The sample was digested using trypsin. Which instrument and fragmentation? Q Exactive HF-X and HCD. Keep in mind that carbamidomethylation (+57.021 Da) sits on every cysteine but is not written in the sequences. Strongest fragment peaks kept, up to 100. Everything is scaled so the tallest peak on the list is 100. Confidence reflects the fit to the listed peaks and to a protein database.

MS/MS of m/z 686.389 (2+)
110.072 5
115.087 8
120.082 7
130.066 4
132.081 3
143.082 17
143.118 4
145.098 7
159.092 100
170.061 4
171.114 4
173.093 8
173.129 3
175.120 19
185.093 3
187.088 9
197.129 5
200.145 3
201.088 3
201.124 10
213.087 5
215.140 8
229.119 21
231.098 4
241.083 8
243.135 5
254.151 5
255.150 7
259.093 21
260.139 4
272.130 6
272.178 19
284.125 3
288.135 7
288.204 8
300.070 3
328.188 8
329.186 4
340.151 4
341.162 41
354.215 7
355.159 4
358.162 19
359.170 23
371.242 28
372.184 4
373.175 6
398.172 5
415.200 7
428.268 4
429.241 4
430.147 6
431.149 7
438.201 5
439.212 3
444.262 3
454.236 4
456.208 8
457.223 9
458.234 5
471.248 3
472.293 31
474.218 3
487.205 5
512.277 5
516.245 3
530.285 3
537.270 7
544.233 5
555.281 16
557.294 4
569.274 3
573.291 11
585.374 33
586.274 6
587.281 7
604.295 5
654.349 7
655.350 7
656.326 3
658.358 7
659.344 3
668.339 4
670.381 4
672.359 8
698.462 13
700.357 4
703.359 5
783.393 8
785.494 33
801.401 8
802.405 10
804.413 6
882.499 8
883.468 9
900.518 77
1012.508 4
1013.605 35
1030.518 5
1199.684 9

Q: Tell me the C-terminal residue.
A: R, that is, arginine.

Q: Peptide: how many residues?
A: A total of 12 residues.

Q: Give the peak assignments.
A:
* 175.12 = y1 +R
* 371.24 = y3 +PV
* 472.29 = y4 +T
* 585.37 = y5 +L
* 698.46 = y6 +L
* 785.49 = y7 +S
* 900.52 = y8 +D
* 1013.61 = y9 +L
* 1199.68 = y10 +W
* 173.09 = b2 +AT
* 359.17 = b3 +W
* 587.28 = b5 +LD
* 354.22 = y3-17
* 341.16 = b3-18
* 569.27 = b5-18
* 145.10 = a2
* 173.13 = int. SL-28
* 197.13 = int. PV
* 201.12 = int. SL
* 215.14 = int. LT
* 229.12 = int. LD
* 260.14 = int. TW-28
* 288.14 = int. TW
* 415.20 = int. WLD
* 516.25 = int. TWLD
* 159.09 = imm(W)

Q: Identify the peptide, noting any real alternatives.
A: ATWLDSLLTPVR
Confidence in the match: 0.99